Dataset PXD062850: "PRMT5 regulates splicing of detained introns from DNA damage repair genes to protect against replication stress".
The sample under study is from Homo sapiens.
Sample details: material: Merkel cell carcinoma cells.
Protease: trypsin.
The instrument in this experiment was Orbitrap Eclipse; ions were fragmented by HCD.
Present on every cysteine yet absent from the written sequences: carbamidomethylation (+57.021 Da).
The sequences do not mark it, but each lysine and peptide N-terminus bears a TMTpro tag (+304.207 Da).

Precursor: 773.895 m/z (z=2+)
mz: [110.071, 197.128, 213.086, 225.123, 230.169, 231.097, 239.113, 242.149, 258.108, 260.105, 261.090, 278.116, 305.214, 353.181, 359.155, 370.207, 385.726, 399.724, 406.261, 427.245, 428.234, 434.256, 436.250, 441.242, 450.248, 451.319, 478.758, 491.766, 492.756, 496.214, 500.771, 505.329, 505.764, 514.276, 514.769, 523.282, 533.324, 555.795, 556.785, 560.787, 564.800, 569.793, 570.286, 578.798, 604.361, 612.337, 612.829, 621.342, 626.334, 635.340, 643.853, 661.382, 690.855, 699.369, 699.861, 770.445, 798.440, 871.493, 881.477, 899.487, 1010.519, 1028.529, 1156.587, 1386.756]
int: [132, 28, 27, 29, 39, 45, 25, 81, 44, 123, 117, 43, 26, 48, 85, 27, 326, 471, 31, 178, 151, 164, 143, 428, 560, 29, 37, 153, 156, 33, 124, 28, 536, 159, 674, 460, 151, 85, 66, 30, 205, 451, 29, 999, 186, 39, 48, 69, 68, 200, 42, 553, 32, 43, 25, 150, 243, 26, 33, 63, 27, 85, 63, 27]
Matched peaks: 278.116: y2; 434.256: b1; 533.324: b2; 604.361: b3; 661.382: b4; 798.440: b5; 399.724: b5++; 899.487: b6; 450.248: b6++; 1028.529: b7; 514.769: b7++; 1156.587: b8; 578.798: b8++; 635.340: b9++; 699.369: b10++; 260.105: y2-H2O; 261.090: y2-NH3; 881.477: b6-H2O; 441.242: b6-H2O++; 1010.519: b7-H2O; 505.764: b7-H2O++; 569.793: b8-H2O++; 570.286: b8-NH3++; 626.334: b9-H2O++; 690.855: b10-NH3++; 406.261: a1; 505.329: a2; 770.445: a5; 871.493: a6; 213.086: internal TE-H2O; 231.097: internal TE; 239.113: internal HT; 242.149: internal QL; 258.108: internal EQ; 359.155: internal TEQ; 370.207: internal QLQ; 496.214: internal HTEQ; 110.071: immonium H; 305.214: intact tag
Assignment: EVAGHTEQLQM
Match confidence: high, 99%
Formula: C59[13C]7H108N16[15N]2O22S | Theoretical neutral mass: 1545.7782 Da | Explained intensity: 72% | Cleavages seen: 10 of 10 | From protein: Keratin, type I cytoskeletal 19 (KRT19, P08727) | Residues: 281-291 | Species: Homo sapiens | Peptide ends: one end was not made by the enzyme